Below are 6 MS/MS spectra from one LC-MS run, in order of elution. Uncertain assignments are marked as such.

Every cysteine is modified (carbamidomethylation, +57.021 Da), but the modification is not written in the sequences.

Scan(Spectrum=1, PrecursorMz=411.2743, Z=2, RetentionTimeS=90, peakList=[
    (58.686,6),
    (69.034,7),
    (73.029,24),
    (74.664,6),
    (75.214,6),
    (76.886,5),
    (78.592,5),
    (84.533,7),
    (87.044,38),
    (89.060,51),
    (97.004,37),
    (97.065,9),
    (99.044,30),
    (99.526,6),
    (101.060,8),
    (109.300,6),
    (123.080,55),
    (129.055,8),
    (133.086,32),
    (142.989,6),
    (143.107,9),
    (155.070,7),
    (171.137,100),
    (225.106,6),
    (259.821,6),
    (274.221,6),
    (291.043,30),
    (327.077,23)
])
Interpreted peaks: -
Peptide call: not identified

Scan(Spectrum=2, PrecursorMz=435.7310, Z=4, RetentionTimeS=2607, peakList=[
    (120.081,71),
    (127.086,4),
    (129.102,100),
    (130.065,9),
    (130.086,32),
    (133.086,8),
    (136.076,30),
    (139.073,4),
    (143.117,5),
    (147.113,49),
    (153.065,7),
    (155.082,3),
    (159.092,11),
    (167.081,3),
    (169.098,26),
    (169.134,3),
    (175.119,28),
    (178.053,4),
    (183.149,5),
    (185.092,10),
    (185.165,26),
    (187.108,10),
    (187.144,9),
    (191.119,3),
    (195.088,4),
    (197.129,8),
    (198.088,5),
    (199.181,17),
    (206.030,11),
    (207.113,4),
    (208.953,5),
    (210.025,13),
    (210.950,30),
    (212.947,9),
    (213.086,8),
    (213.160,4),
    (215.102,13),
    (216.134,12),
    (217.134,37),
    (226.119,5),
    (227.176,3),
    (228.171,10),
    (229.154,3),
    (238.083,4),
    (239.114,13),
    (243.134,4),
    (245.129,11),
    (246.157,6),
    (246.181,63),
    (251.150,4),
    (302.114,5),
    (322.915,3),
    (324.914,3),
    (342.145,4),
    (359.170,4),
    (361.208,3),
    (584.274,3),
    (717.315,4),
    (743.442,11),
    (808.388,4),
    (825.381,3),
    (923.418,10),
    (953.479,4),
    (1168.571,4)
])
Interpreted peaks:
147.113 → y1+
246.181 → y2+
361.208 → y3+
825.381 → y6+
953.479 → y7+
213.160 → b2+
129.102 → y1-H2O+
130.086 → y1-NH3+
228.171 → y2-H2O+
229.154 → y2-NH3+
185.165 → a2+
120.081 → Imm-F
136.076 → Imm-Y
159.092 → Imm-W
Peptide call: IVDPFSKKDWYDVK - fairly high, 90%
Molecular formula: C83H122N18O23
Intensity explained: 49%
Order not fixed by the main ion series: I1-V2, D3-K7, D9-Y11

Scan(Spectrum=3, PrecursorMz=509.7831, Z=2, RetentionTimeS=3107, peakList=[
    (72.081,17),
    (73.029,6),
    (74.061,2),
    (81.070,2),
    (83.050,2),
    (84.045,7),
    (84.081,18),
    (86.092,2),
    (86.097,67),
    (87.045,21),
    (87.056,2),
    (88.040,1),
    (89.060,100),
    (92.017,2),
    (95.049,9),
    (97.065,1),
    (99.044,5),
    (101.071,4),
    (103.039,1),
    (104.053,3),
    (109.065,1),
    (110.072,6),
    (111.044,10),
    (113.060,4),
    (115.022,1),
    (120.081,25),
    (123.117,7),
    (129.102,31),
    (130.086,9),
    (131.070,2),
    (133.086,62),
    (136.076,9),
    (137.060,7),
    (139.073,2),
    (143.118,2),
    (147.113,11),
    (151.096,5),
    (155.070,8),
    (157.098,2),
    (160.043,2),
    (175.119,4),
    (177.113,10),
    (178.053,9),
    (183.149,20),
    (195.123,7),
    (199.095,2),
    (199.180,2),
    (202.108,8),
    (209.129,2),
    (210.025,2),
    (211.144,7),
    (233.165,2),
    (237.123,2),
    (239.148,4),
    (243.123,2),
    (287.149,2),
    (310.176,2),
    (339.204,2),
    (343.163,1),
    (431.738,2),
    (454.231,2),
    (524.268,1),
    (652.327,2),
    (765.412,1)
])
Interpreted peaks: -
Peptide call: no confident match

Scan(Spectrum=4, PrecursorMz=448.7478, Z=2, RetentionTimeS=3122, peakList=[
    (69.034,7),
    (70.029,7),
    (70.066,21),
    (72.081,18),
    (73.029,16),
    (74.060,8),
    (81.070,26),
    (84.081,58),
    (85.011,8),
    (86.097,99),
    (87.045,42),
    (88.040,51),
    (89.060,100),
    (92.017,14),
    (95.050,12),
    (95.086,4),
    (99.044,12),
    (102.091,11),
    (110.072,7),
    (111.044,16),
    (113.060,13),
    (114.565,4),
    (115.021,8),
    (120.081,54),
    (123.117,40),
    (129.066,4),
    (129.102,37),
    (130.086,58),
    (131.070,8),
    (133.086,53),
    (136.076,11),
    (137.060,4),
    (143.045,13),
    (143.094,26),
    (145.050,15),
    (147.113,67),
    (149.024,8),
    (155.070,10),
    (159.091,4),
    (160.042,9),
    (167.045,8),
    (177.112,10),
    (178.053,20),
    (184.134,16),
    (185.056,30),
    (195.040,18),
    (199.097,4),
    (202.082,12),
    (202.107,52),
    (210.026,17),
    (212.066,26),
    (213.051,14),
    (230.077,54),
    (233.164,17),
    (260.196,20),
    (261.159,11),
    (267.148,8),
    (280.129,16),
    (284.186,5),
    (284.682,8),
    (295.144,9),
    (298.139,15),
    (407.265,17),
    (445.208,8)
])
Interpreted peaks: -
Peptide call: unknown

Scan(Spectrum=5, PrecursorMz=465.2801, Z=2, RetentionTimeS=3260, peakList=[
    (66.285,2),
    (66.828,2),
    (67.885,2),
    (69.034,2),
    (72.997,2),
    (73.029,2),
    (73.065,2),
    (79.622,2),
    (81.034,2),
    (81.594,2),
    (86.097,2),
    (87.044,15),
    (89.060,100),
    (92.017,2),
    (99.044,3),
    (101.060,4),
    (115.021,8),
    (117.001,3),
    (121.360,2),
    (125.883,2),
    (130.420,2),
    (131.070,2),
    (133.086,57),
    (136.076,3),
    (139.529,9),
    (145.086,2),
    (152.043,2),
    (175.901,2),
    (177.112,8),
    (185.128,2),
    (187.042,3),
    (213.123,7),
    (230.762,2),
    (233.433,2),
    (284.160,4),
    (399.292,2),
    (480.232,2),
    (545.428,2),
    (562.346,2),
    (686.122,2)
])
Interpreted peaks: -
Peptide call: no peptide assigned

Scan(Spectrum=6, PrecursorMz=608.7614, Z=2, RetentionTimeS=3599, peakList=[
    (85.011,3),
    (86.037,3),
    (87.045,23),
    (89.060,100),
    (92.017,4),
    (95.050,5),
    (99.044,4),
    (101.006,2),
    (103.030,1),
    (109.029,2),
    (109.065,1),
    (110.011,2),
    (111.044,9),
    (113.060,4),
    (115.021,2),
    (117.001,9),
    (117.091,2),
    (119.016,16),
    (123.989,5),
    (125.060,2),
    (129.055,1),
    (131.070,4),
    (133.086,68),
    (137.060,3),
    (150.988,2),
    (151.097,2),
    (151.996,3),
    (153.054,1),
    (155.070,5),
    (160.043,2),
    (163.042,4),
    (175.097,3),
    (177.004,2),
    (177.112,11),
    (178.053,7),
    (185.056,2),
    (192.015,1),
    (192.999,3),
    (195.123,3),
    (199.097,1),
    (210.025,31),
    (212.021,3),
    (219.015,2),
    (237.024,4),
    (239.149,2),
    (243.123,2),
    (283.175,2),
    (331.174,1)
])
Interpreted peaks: -
Peptide call: none found

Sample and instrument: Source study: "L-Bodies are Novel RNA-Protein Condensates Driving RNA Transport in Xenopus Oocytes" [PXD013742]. Organism(s): Xenopus laevis. The study isolates L-bodies, RNA-protein condensates involved in RNA localization in Xenopus oocytes, and characterizes their proteome. Cross-linked stage II oocyte lysate was separated by size-exclusion chromatography, and void-volume fraction pools were immunoprecipitated with antibodies against an hnRNP protein or Staufen, or with control IgG, for LC-MS/MS. Sample conditions: material: oocyte lysate, cross-linked, size-exclusion void-volume fractions; time: stage II oocyte. For digestion, trypsin was used. Source instrument: Q Exactive.